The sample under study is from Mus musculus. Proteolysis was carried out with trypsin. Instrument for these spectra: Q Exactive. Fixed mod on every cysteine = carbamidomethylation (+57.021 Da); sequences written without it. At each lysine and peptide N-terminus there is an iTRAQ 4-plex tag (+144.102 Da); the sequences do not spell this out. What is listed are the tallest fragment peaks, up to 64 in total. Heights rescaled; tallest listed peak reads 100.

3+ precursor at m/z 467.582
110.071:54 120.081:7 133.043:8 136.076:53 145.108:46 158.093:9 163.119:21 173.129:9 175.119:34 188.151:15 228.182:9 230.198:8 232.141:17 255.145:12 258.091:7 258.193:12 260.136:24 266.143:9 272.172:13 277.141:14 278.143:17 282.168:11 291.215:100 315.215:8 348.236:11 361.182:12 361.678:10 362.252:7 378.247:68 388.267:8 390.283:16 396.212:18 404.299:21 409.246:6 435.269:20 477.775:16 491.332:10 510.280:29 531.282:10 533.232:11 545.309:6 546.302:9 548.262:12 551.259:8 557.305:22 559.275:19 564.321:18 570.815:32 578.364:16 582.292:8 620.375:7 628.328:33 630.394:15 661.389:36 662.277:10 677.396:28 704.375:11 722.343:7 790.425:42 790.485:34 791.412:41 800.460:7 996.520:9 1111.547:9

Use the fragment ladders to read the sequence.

A precursor at m/z 467.582 with charge 3+ means a neutral mass of 1399.724 Da.

The y series goes from the C-terminus, and its starting value is water plus a proton (19.018):
y1 291.215: +272.197 = K(+144.10)
y2 378.247: +87.032 = S
y3 491.332: +113.085 = L/I
y4 578.364: +87.032 = S
From the last y ion to the whole peptide (MH+): 822.37 = a gap, left open

Starting from a proton (1.007), the b series reads from the N-terminus:
b1 282.168: +281.161 = H with the terminal +144.10
b2 396.212: +114.044 = N
b3 559.275: +163.063 = Y
b4 722.343: +163.068 = Y

Between the cleavages of b 722.343 and y 578.364, by the precursor mass: 101.03 = T

The match is the peptide HNYYTSISK. Its calculated mass is 1399.734 Da. The ladders do not distinguish L from I.

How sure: fairly high
Fragment assignments: 291.215 -> y1; 378.247 -> y2; 110.071 -> immonium H; 136.076 -> immonium Y; 145.108 -> whole tag; 559.275 -> b3; 396.212 -> b2; 578.364 -> y4; 282.168 -> b1; 491.332 -> y3; 531.282 -> a3; 722.343 -> b4